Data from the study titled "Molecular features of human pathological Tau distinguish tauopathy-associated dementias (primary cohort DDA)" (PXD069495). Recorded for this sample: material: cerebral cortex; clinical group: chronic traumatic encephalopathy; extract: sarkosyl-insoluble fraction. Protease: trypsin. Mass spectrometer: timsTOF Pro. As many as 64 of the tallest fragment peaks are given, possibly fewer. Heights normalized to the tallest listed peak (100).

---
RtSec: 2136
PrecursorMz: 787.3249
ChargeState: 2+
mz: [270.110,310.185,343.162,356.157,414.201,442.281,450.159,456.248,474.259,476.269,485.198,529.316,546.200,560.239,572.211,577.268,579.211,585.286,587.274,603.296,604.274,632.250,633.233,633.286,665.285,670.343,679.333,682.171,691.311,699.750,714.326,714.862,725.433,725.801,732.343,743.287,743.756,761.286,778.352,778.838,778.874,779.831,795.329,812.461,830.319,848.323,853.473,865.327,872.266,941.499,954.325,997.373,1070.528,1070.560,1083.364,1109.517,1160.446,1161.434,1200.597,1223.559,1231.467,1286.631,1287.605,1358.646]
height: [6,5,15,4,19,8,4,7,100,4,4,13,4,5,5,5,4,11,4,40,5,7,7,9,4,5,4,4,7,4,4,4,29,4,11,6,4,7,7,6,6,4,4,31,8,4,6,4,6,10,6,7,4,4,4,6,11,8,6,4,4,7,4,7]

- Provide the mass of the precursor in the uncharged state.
  Using (m/z − 1.00728) × 2, the mass is 1572.635 Da.

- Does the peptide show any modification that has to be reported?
  The answer is yes: trioxidation on C7.

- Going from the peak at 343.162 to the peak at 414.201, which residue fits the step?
  A difference of 71.039 is observed; it matches alanine (A), residue mass 71.037.

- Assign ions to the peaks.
  474.259 (y4+); 603.296 (y5+); 732.343 (y6+); 997.373 (y8+); 1160.446 (y9+); 1231.467 (y10+); 343.162 (b3+); 414.201 (b4+); 577.268 (b5+); 691.311 (b6+); 456.248 (y4-H2O+); 585.286 (y5-H2O+); 714.326 (y6-H2O+); 865.327 (y7-H2O+); 572.211 (y9-NH3++); 560.239 (b5-NH3+); 954.325 (b8-NH3+); 1083.364 (b9-NH3+)

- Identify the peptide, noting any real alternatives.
  DINAYNC[+47.9847]EEPTEK (prob. 0.90)